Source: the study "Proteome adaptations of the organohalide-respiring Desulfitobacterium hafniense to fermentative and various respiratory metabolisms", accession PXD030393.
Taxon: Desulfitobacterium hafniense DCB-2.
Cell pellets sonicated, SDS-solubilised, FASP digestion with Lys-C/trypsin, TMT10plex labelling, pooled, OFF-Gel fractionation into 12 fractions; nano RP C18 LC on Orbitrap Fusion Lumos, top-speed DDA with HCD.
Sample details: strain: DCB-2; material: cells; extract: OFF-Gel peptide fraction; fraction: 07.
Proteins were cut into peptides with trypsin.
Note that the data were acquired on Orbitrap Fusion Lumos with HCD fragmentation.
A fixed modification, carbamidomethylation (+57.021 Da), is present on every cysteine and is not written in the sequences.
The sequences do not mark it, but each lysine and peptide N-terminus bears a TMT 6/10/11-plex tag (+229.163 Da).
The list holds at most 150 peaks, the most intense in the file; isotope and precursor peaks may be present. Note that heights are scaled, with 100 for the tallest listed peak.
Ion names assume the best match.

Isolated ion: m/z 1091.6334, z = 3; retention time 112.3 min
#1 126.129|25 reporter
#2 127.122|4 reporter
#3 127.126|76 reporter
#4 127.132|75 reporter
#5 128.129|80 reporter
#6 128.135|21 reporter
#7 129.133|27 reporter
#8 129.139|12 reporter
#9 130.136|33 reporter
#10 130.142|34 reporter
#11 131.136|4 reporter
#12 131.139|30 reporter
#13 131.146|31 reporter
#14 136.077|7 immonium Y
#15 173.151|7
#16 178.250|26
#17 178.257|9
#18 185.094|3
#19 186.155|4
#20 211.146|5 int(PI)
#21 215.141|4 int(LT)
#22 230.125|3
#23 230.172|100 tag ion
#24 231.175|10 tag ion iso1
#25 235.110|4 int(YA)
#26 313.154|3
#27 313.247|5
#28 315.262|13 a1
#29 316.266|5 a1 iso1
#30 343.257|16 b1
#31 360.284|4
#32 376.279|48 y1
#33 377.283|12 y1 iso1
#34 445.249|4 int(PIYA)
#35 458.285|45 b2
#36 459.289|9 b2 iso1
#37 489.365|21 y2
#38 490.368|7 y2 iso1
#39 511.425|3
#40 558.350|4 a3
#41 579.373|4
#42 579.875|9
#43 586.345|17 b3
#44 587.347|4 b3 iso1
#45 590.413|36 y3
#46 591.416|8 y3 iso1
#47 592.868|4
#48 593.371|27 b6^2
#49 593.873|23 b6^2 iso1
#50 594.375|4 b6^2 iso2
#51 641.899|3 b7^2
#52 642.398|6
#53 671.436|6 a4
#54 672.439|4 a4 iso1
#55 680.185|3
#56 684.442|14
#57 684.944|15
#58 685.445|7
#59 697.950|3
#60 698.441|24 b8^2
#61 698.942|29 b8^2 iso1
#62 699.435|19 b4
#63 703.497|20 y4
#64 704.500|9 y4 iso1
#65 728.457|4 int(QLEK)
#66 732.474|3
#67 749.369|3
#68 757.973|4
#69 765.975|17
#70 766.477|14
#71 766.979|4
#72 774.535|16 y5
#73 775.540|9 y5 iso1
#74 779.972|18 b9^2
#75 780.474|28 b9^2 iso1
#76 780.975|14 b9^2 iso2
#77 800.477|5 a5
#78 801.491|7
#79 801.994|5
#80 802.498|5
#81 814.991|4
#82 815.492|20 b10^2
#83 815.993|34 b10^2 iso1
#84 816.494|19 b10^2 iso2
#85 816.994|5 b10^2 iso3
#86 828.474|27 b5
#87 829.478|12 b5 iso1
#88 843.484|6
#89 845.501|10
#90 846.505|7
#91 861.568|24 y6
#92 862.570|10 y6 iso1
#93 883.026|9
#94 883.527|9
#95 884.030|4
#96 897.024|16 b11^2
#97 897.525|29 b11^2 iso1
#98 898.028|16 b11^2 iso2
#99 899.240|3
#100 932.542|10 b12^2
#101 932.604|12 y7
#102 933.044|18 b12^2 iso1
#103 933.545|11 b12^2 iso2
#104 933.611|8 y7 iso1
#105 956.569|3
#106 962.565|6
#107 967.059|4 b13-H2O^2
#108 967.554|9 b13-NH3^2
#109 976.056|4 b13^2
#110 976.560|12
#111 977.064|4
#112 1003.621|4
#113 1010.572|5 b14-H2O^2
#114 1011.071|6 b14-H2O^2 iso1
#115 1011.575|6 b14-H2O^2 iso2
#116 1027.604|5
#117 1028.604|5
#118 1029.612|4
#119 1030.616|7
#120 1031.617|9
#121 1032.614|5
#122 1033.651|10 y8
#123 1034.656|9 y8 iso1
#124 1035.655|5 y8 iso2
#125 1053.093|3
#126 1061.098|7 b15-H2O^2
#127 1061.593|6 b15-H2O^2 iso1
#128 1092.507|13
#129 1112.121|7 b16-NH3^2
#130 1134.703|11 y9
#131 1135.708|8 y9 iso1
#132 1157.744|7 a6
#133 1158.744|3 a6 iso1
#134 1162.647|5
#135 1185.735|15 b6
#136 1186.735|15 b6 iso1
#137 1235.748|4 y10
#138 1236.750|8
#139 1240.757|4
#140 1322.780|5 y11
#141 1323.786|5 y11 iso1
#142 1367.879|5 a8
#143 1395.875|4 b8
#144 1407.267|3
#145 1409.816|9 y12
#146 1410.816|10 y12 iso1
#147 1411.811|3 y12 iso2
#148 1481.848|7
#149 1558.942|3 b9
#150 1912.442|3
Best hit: IDQLEKPIYAYASSTTTASALTLK (prob. 99%)
PTMs: only the fixed ones | Calculated monoisotopic mass: 3271.8524 Da | Error: +7.9 ppm | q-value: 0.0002 | Protein match: Putative cell wall binding repeat 2-containing protein (Dhaf_4483, B8FWI6) | Position in protein: 889-912 | Order taken from the database: none